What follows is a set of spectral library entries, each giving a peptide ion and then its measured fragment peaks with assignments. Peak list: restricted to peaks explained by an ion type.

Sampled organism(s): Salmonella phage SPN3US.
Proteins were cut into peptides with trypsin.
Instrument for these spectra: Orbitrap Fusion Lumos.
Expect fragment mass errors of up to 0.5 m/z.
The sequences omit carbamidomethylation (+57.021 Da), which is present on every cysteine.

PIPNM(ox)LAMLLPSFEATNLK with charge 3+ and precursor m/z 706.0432
BEGIN PEAKS
'1006.5' '100' "y9+"
'504.0' '95' "y9++"
'884.4' '70' "b8+"
'1007.5' '69' "y9+ isotope"
'753.4' '45' "b7+"
'885.4' '43' "b8+ isotope"
'997.5' '34' "b9+"
'120.1' '32' "imm F"
'822.5' '30' "y7+"
'374.2' '25' "y3+"
'909.4' '25' "y8+"
'754.4' '23' "b7+ isotope"
'546.3' '22' "y5+"
'183.2' '22' "a2+"
'998.5' '19' "b9+ isotope"
'569.4' '16' "b5+"
'910.4' '16' "y8+ isotope"
'455.2' '15' "y8++"
'560.4' '15' "y10++"
'104.1' '15' "imm M"
'823.5' '15' "y7+ isotope"
'682.5' '14' "y12++ or b6+"
'475.3' '13' "y4+"
'147.1' '13' "y1+"
'989.5' '11' "y9-NH3+"
END PEAKS
Probability: 99%

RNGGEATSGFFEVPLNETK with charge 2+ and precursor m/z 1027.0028
BEGIN PEAKS
'701.4' '100' "y6+"
'491.3' '30' "y4+"
'248.3' '30' "y2+"
'1253.6' '28' "b12+"
'1018.1' '20' "prec-H2O++"
'147.2' '16' "y1+"
'129.1' '16' "a1+ or y1-H2O+"
'977.6' '16' "b10+"
'702.4' '16' "y6+ isotope"
'684.4' '15' "y6-NH3+ or y12++"
'120.1' '15' "imm F"
'1352.7' '14' "b13+"
'377.3' '14' "y3+"
'627.4' '13' "b12++"
'800.6' '12' "y7+"
'474.2' '12' "y4-NH3+"
'1353.7' '11' "b13+ isotope"
'359.3' '11' "y3-H2O+"
'230.2' '10' "y2-H2O+"
'514.4' '9' "b5+"
'473.3' '9' "y4-H2O+"
'683.4' '9' "y6-H2O+"
'604.4' '8' "y5+"
'686.3' '8' "b7+"
'1254.6' '7' "b12+ isotope"
'1124.5' '6' "b11+"
'929.6' '6' "y8+"
'830.6' '6' "b9+"
'1096.6' '6' "a11+"
'357.4' '6' "a4+"
END PEAKS
Probability: 99%

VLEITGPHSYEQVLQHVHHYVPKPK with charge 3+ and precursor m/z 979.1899
BEGIN PEAKS
'244.2' '100' "y2+"
'226.2' '60' "y2-H2O+"
'342.2' '40' "b3+"
'185.2' '36' "a2+"
'129.2' '36' "y1-H2O+"
'213.2' '35' "b2+"
'469.3' '34' "y4+"
'110.2' '24' "imm H"
'147.2' '21' "y1+"
'470.3' '15' "y4+ isotope"
'568.5' '11' "y5+"
'1045.5' '11' "y17++"
'855.5' '11' "y14++ or b22+++"
'731.5' '9' "y6+"
'1005.7' '9' "y8+"
'136.2' '8' "imm Y"
'235.2' '8' "y4++"
'438.2' '8' "b4-NH3+"
'794.5' '8' "y20+++"
END PEAKS
Probability: 99%